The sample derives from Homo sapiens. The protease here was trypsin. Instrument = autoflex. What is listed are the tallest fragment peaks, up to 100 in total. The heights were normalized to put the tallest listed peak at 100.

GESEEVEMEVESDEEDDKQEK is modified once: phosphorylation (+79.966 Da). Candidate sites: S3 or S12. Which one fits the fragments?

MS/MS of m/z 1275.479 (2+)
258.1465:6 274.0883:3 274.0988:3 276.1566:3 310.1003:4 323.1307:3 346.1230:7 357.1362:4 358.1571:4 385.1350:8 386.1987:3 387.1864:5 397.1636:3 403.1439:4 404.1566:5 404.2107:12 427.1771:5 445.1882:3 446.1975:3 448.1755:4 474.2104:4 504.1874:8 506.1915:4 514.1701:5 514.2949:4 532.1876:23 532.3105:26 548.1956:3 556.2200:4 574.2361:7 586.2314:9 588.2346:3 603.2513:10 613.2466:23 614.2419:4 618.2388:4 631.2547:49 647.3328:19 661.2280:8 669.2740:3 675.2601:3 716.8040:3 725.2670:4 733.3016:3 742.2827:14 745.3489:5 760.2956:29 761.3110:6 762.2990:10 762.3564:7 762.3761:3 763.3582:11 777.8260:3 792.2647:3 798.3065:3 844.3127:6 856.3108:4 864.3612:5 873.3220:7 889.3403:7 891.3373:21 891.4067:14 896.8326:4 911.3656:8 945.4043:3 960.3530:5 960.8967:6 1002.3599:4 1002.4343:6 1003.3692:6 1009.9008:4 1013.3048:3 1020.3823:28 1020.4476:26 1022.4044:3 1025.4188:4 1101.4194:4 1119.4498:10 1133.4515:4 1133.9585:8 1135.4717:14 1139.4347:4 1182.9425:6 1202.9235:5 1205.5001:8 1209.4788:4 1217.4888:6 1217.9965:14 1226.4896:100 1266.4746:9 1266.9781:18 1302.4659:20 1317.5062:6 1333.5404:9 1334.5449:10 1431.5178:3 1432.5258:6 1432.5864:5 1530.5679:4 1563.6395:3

Assigned site S12: GESEEVEMEVES(+79.97)DEEDDKQEK. Compatible with b6 at 631.2547, b7 at 760.2956 and b9 at 1020.3823: S12. Not compatible: S3.

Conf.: high, 99%
Labelled peaks: 258.1465 y2-H2O; 274.0988 b3; 276.1566 y2; 346.1230 internal ESE; 358.1571 internal EEV; 385.1350 b4-H2O; 386.1987 y3-H2O; 387.1864 y3-NH3; 403.1439 b4; 404.2107 y3; 445.1882 internal SEEV; 514.1701 b5-H2O; 514.2949 y4-H2O; 532.1876 b5; 532.3105 y4; 613.2466 b6-H2O; 631.2547 b6; 647.3328 y5; 716.8040 y12-H3PO4++; 742.2827 b7-H2O; 760.2956 b7; 762.3564 y6; 873.3220 b8-H2O; 891.3373 b8; 891.4067 y7; 911.3656 y15-H3PO4++; 960.3530 y15++; 960.8967 y16-H3PO4++; 1002.3599 b9-H2O; 1002.4343 y8-H2O; 1009.9008 y16++; 1020.3823 b9; 1020.4476 y8; 1025.4188 y17-H3PO4++; 1101.4194 b10-H2O; 1119.4498 b10; 1133.4515 y19-H3PO4++; 1133.9585 y19-H3PO4++ isotope; 1135.4717 y9; 1226.4896 prec-H3PO4++; 1266.4746 prec-H2O++; 1266.9781 prec-NH3++; 1302.4659 y10; 1317.5062 b12-H3PO4; 1333.5404 y11-H3PO4; 1334.5449 y11-H3PO4 isotope; 1431.5178 y11; 1432.5258 b13-H3PO4; 1432.5864 y12-H3PO4; 1530.5679 y12